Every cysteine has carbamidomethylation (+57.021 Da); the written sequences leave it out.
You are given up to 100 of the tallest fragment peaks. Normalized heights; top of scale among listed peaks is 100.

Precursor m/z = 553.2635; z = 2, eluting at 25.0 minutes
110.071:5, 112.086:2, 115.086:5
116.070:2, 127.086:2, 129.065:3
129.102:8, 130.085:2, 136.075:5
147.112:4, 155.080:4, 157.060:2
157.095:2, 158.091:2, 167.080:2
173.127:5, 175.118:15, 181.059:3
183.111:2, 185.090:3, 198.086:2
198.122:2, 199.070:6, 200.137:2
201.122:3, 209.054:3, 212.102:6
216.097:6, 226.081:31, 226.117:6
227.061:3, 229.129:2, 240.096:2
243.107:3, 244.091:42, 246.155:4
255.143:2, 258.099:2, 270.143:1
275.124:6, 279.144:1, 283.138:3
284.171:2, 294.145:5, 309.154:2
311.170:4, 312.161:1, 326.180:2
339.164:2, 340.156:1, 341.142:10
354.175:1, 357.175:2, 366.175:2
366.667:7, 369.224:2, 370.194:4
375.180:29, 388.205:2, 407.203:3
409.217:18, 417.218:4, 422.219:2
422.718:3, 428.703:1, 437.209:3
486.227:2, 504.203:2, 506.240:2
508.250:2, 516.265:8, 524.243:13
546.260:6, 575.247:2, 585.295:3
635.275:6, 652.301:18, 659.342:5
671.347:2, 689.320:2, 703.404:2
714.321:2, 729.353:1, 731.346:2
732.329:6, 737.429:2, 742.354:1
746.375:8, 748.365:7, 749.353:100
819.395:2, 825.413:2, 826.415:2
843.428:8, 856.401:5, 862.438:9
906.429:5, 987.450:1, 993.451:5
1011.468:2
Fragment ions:
| m/z | ion |
|---|---|
| 175.12 | y1 +R |
| 246.16 | y2 +A |
| 409.22 | y3 +Y |
| 524.24 | y4 +D |
| 652.30 | y5 +Q |
| 749.35 | y6 +P |
| 375.18 | y6++ |
| 862.44 | y7 +L |
| 244.09 | b2 +EN |
| 357.18 | b3 +L |
| 158.09 | y1-NH3 |
| 229.13 | y2-NH3 |
| 635.28 | y5-NH3 |
| 731.35 | y6-H2O |
| 732.33 | y6-NH3 |
| 366.18 | y6-H2O++ |
| 366.67 | y6-NH3++ |
| 422.72 | y7-H2O++ |
| 226.08 | b2-H2O |
| 339.16 | b3-H2O |
| 216.10 | a2 |
| 198.12 | int PQ-CO |
| 226.12 | int PQ |
| 341.14 | int PQD |
| 504.20 | int PQDY |
| 575.25 | int PQDYA |
| 112.09 | Imm-R-NH3 |
| 136.08 | Imm-Y |
Likeliest peptide: ENLPQDYAR (99%)
PTMs: none; Elemental formula: C47H72N14O17; Theoretical neutral mass: 1104.5200 Da; Taxon: Homo sapiens; Measured neutral mass: 1104.512 Da; Order not fixed by the main ion series: E1-N2
Further peaks fit a co-eluting peptide: HHLQPENPGPGGAAPSLEQNR [z=4] - b2 275.12, b3 388.21, y3 417.22, b4 516.27, y4 546.26, y5 659.34, b6 742.35, y6 746.38, y7 843.43, b7 856.40

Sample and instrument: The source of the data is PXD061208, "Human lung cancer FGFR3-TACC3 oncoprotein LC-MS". The origin of the sample is Homo sapiens. Sample details: strain: A549; material: cell lysate immunoprecipitate; extract: anti-FLAG immunoprecipitation. Digestion: trypsin. The instrument in this experiment was Orbitrap Exploris 480; ions were fragmented by HCD.